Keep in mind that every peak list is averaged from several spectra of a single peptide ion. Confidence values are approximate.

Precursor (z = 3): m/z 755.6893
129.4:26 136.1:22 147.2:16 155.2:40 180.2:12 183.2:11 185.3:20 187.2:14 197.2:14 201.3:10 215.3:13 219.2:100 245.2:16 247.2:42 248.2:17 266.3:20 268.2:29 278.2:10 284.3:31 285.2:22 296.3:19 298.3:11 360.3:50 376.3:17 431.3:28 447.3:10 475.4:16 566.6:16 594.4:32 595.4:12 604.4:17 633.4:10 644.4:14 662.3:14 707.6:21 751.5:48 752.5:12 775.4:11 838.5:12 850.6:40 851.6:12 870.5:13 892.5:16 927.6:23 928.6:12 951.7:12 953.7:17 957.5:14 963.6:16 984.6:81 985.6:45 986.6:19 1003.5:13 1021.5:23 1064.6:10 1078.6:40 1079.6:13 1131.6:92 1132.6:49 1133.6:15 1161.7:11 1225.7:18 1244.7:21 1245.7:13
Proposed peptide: M(+15.99)VISGEGSDELFGGYLYFHK
Certainty: moderate, 70%
Other contenders: M(+15.99)VISGEGSDEIFGGYLYFHK (very weak, 30%)
Ions assigned for the leading candidate:
147.2,y1 +K
284.3,y2 +H
431.3,y3 +F
594.4,y4 +Y
707.6,y5 +L
870.5,y6 +Y
927.6,y7 +G
984.6,y8 +G
1131.6,y9 +F
566.6,y9^2+
1244.7,y10 +L
953.7,y17^2+
247.2,b2 +M(+15.99)V
360.3,b3 +I
447.3,b4 +S
633.4,b6 +GE
892.5,b9 +GSD
1021.5,b10 +E
266.3,y2-H2O
1003.5,b10-H2O
219.2,a2
136.1,Imm-Y
595.4,y4 13C
928.6,y7 13C
985.6,y8 13C
1132.6,y9 13C
1245.7,y10 13C

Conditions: The sample was obtained from Zea mays. Fragmentation method: HCD. Expect fragment mass errors of up to 0.5 m/z.